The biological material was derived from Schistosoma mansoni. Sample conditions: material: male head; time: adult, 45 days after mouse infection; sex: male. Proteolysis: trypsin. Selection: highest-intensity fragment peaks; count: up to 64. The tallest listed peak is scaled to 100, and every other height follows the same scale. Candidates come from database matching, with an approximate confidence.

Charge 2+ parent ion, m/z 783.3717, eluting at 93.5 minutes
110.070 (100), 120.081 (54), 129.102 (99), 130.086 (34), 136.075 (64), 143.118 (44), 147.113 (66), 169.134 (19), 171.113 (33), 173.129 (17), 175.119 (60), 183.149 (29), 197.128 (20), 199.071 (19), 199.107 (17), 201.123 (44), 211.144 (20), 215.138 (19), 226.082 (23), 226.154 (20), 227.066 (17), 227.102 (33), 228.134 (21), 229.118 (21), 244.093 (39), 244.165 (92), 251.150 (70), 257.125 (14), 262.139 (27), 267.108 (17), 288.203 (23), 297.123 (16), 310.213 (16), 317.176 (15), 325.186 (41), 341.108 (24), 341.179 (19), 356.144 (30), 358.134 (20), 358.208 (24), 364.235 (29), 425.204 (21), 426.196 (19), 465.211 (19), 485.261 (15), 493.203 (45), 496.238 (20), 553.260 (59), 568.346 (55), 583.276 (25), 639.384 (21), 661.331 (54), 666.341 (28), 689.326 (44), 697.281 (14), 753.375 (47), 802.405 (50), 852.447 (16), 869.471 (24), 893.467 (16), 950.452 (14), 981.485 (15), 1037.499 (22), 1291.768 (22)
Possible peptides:
- QDNINEVSIGSFDK: secure, 99%
Mods: none
Calculated mass: 1564.7369 Da
Mass error: -5.1 ppm
Matched intensity: 29%
Cleavages seen: 10 of 13
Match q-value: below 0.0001
Observed mass: 1564.729 Da
Peaks accounted for:
120.081 imm(F)
129.102 y1-H2O
130.086 y1-NH3
147.113 y1
226.082 b2-H2O
227.066 b2-NH3
244.093 b2
262.139 y2
341.108 b3-NH3
358.134 b3
496.238 y4
553.260 y5
666.341 y6
697.281 b6-NH3
753.375 y7
852.447 y8
981.485 y9